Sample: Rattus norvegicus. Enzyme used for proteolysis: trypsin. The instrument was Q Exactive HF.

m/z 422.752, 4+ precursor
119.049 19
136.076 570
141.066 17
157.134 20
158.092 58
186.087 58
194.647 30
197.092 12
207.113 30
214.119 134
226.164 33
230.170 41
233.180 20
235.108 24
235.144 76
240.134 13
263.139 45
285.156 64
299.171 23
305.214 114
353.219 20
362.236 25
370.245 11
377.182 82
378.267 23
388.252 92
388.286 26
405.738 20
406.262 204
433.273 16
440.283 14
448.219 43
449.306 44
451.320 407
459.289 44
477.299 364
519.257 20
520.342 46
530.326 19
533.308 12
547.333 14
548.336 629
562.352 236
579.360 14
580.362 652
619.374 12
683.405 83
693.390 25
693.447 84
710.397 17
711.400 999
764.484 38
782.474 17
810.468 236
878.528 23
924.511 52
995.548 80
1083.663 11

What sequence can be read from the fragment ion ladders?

Converting the precursor at m/z 422.752 (4+) to neutral mass gives 1686.979 Da.

y series, C-terminal end first, starting from the mass of water plus a proton (19.018):
y1 451.320: +432.302 = K(+304.21)
y2 580.362: +129.042 = E
y3 693.447: +113.085 = L/I
y4 764.484: +71.037 = A
y5 878.528: +114.044 = N
Going from the last y ion to the whole peptide (MH+): 809.46 = a gap (residues unknown)

Here is the b series, read from the N-terminus and starting from a proton (1.007):
b1 406.262: +405.255 = T with the terminal +304.21
b2 477.299: +71.037 = A
b3 548.336: +71.037 = A
b4 711.400: +163.064 = Y
b5 810.468: +99.068 = V
b6 924.511: +114.043 = N
b7 995.548: +71.037 = A
From the last b ion up to MH+ less water: 674.43 = a gap (residues unknown)

So the match is [+304.2071]-TAAYVNAIEK[+304.2071], and its mass works out to 1686.980 Da. The masses do not tell L from I, so that choice is not read from the ladders.

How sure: 0.99
Annotated peaks: 136.076 (Imm-Y), 158.092 (internal-NA-CO), 186.087 (internal-NA), 207.113 (internal-AY-CO), 214.119 (internal-VN), 226.164 (y1++), 235.108 (internal-AY), 235.144 (internal-YV-CO), 263.139 (internal-YV), 285.156 (internal-VNA), 299.171 (internal-NAI), 305.214 (tag ion), 377.182 (internal-YVN), 378.267 (a1+), 406.262 (b1+), 448.219 (internal-AYVN), 449.306 (a2+), 451.320 (y1+), 459.289 (b2-H2O+), 477.299 (b2+), 520.342 (a3+), 530.326 (b3-H2O+), 548.336 (b3+), 562.352 (y2-H2O+), 580.362 (y2+), 683.405 (a4+), 693.390 (b4-H2O+), 693.447 (y3+), 711.400 (b4+), 764.484 (y4+), 782.474 (a5+), 810.468 (b5+), 878.528 (y5+), 924.511 (b6+), 995.548 (b7+)